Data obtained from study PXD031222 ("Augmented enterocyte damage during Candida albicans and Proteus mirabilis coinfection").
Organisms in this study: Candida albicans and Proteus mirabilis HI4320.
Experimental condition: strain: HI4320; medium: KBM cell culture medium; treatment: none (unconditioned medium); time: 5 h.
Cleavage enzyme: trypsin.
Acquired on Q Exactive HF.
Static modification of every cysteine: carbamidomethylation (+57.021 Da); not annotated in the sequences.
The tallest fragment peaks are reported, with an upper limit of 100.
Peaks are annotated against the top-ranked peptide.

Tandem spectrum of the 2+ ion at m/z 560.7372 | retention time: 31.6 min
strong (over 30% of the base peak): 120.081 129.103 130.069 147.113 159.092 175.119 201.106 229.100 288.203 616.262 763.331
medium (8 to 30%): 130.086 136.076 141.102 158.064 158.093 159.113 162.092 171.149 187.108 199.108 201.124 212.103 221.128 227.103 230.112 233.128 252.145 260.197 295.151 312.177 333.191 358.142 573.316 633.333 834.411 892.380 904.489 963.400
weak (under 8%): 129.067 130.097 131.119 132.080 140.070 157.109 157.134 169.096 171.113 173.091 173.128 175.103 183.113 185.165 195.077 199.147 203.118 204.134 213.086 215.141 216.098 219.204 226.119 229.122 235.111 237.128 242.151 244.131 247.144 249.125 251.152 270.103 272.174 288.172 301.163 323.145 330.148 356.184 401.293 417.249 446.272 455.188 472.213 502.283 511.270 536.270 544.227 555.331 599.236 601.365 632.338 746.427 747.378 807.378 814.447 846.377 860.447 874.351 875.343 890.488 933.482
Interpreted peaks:
m/z 175.119: y1
m/z 312.177: y2
m/z 472.213: y3
m/z 616.262: y5
m/z 763.331: y6
m/z 892.380: y7
m/z 963.400: y8
m/z 158.064: b1
m/z 229.100: b2
m/z 358.142: b3
m/z 157.109: y1-H2O
m/z 158.093: y1-NH3
m/z 295.151: y2-NH3
m/z 455.188: y3-NH3
m/z 599.236: y5-NH3
m/z 874.351: y7-H2O
m/z 875.343: y7-NH3
m/z 544.227: b5-H2O
m/z 130.069: a1
m/z 201.106: a2
m/z 330.148: a3
m/z 120.081: immonium F
Suggested sequence: (+26.02)-MAEFGSCHR [probable, 85%]; another sequence or form [unlikely, 15%]
Modifications: an acetaldehyde adduct on the N-terminus; Bond coverage: 7 of 8; Organism: Proteus mirabilis